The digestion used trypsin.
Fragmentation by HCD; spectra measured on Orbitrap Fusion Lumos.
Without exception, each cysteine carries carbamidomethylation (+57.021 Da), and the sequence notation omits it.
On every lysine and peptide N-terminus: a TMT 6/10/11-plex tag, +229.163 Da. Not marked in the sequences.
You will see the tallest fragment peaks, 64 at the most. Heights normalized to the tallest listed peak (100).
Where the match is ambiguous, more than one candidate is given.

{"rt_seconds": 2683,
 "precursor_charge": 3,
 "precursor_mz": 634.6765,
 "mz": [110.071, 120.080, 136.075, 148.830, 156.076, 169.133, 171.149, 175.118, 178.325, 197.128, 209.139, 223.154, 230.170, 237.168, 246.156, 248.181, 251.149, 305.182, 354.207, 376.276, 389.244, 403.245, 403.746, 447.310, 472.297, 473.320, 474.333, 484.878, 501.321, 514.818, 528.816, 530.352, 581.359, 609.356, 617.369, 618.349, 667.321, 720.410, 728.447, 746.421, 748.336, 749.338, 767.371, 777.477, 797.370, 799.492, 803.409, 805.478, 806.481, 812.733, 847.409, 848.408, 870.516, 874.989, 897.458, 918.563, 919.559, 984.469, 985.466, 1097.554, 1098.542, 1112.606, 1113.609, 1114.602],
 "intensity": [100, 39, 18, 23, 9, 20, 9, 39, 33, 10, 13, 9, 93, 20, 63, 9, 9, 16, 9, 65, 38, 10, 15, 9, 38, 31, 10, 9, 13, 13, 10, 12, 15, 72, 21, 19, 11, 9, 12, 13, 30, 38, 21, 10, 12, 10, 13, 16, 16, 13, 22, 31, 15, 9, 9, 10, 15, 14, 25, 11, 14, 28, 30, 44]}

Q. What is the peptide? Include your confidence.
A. LEHPVLHVSWNDAR, probability 99%

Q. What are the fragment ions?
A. imm H (110.07), intact tag (230.17), b3 (609.36), y2 (246.16), y1 (175.12), b2 (472.30), y6 (748.34), y7 (847.41), b5 M+1 (806.48), b5 (805.48), b3 2+ (305.18), a3 (581.36), y8 (984.47), y9 (1097.55), b5 2+ (403.25), b6 (918.56)